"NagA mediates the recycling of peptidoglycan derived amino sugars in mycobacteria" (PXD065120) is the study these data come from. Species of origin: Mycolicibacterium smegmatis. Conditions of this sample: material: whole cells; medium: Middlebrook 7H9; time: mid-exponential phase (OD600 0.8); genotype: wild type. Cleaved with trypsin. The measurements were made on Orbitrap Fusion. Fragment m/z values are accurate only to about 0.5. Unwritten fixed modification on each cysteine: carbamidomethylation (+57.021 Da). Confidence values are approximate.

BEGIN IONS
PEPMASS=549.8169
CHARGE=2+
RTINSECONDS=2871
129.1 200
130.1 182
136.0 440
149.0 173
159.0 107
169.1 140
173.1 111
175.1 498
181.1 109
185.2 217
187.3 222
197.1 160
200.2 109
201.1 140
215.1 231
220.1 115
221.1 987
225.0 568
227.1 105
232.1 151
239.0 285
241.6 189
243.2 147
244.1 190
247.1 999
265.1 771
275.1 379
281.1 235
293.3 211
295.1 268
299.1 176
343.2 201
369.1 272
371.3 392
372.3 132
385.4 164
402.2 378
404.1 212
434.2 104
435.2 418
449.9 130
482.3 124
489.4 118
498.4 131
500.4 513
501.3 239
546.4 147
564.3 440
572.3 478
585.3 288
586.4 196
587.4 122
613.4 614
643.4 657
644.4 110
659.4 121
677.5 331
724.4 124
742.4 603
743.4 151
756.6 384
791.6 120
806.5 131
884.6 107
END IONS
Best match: VDQLAAVNLR - high
Error: -0.1 ppm
From protein: Oxidoreductase YdbC (MSMEG_2475, A0QV76)
Organism: Mycolicibacterium smegmatis
Residues whose order the peaks leave open: N8-L9
Annotated peaks: 643.4 y6; 500.4 y9++; 175.1 y1; 572.3 y5; 756.6 y7; 402.2 y3; 501.3 y4; 215.1 b2; 343.2 b3; 197.1 b2-H2O; 644.4 y6 M+1; 884.6 y8